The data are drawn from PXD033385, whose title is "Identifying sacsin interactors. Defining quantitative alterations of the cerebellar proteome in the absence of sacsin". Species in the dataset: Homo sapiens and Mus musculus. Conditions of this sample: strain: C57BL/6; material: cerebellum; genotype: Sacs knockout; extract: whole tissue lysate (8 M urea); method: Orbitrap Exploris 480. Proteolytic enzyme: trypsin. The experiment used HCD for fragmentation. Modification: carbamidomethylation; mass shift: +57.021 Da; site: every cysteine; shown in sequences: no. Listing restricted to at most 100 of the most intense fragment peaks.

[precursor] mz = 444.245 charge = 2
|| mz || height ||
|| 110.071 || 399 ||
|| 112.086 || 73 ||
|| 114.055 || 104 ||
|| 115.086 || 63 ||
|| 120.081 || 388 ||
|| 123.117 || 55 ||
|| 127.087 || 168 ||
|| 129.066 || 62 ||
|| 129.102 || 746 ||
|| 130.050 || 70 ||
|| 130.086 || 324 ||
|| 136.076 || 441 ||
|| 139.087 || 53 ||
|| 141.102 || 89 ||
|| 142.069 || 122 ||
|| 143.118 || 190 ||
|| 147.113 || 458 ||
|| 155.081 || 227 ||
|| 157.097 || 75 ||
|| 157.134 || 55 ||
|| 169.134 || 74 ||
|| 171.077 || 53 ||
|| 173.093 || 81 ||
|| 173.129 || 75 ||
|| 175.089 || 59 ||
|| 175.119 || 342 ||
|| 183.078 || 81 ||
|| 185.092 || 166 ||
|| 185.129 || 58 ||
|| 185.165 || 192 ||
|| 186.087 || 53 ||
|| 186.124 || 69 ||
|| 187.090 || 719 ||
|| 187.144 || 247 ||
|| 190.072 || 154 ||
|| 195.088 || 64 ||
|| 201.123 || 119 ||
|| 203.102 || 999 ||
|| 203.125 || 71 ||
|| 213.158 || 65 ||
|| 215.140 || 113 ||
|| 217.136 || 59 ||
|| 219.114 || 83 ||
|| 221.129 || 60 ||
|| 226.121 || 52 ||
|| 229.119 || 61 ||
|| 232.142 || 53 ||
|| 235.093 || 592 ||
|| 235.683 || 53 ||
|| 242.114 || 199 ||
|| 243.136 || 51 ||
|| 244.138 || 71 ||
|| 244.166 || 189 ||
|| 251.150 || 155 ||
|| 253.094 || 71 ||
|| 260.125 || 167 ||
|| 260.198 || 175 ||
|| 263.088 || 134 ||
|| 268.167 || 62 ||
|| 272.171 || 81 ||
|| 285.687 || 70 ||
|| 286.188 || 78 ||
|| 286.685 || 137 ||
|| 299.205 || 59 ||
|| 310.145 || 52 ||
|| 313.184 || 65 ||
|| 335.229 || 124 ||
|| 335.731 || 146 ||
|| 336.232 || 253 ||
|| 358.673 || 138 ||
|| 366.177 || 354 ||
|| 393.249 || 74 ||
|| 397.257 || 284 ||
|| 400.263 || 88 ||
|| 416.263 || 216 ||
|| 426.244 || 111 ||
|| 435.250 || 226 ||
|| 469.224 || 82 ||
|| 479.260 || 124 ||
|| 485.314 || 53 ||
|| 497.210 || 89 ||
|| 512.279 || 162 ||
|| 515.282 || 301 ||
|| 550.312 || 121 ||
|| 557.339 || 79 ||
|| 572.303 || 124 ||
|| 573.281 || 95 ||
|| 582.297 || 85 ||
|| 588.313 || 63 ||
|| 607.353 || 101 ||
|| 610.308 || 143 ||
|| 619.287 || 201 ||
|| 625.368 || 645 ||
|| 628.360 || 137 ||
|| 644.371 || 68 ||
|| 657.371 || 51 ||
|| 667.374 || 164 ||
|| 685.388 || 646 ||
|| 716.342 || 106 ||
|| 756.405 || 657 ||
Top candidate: KGTLDLGPS (0.99)
Calculated mass: 886.4760 Da | Intensity explained: 17% | Source protein: Fucose mutarotase (Fuom, Q8R2K1) | Location: 145-153
Marked peaks: 185.092 (y2-H2O+); 186.124 (b2+); 203.102 (y2+); 242.114 (y3-H2O+); 260.125 (y3+); 515.282 (b5+); 628.360 (b6+); 667.374 (b7-H2O+); 685.388 (b7+)